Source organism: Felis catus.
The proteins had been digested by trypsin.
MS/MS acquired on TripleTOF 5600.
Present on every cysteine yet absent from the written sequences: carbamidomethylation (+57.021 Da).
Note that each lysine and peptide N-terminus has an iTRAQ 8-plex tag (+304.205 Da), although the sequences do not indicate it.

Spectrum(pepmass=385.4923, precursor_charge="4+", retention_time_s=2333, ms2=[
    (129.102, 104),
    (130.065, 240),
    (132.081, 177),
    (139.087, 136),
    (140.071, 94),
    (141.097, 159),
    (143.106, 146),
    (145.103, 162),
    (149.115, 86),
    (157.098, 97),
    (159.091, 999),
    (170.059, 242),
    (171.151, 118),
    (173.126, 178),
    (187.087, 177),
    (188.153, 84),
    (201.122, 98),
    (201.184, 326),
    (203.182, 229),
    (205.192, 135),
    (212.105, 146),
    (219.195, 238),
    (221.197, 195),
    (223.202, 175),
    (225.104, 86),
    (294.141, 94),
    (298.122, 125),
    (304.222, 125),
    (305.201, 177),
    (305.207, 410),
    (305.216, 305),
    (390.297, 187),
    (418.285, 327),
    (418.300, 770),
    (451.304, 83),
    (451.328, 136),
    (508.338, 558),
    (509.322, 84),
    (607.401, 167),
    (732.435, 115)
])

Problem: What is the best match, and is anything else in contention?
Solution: LWQTVVGK (0.95)

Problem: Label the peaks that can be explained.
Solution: y2+ 508.338; y3+ 607.401; b1+ 418.300; b3+ 732.435; a1+ 390.297; imm W 159.091

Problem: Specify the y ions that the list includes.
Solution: y2 and y3.

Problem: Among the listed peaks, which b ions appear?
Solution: b1 and b3.

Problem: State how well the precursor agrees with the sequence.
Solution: The mass error is -2.6 ppm, as the calculated m/z is 385.4933.

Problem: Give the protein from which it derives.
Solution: Serine-threonine kinase receptor-associated protein (STRAP, A0ABI7Z2K7), residues 291 to 298.